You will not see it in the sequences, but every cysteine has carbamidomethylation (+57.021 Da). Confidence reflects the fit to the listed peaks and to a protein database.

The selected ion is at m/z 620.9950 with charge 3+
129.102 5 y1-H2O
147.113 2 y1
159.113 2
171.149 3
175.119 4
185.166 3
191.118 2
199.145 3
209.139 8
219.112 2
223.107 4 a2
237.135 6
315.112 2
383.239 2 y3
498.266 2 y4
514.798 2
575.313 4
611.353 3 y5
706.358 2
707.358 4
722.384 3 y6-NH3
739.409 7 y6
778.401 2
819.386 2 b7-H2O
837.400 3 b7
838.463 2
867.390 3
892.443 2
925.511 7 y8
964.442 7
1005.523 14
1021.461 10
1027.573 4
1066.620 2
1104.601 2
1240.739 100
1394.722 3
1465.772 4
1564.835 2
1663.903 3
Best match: SYKIEDTVSVQLDHVK
Confidence in the match: 0.99
Not ruled out: none found
Modified residues: none; Elemental formula: C82H133N21O28; Calculated mass: 1859.9629 Da; Precursor mass error: +0.1 ppm; Cleavages seen: 7 of 15; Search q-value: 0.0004; Neutral mass: 1859.963 Da; Order not shown by the fragments: S1-T7, S9-V10, H14-V15

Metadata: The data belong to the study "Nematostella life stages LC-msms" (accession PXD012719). The biological source of the sample is Nematostella vectensis. Proteins were subjected to digestion with trypsin. Instrument: Q Exactive. These are deconvoluted peaks, so an ion of higher charge, the precursor included, can appear at its 1+ m/z.